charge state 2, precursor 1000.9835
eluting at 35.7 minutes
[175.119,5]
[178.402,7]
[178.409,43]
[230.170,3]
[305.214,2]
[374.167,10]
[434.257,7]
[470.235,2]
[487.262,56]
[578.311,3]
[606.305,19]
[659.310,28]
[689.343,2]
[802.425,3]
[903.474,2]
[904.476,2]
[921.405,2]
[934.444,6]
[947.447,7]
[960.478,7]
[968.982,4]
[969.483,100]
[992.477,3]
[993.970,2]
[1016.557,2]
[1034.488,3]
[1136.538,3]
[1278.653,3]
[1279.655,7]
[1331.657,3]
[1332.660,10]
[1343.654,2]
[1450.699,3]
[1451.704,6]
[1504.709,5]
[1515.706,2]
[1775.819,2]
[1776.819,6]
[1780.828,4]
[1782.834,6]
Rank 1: [TMTpro]-EGDM[Oxidation]LTLFDGDGPSAR (0.90)
Mods: a TMTpro tag on the N-terminus and oxidation on M4
Monoisotopic mass: 1999.9482 Da
Backbone bonds with an ion: 7 of 15
Protein: Seizure 6-like protein 2 (SEZ6L2, Q6UXD5)
Peak identities:
- y1, 175.119
- tag ion, 305.214
- b1, 434.257
- y5-NH3, 470.235
- y5, 487.262
- a3, 578.311
- b3, 606.305
- y7, 659.310
- b4-CH4SO, 689.343
- b5-CH4SO, 802.425
- b6-CH4SO, 903.474
- b6-CH4SO 13C, 904.476
- y9, 921.405
- prec-CH4SO++, 968.982
- b7-CH4SO, 1016.557
- y10, 1034.488
- b9-CH4SO, 1278.653
- y13-CH4SO, 1331.657
- b11-CH4SO, 1450.699

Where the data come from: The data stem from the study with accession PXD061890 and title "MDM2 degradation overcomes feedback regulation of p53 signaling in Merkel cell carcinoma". The analysed material came from Homo sapiens. Proteins were digested with trypsin. Spectra were recorded on Orbitrap Fusion Lumos using HCD fragmentation.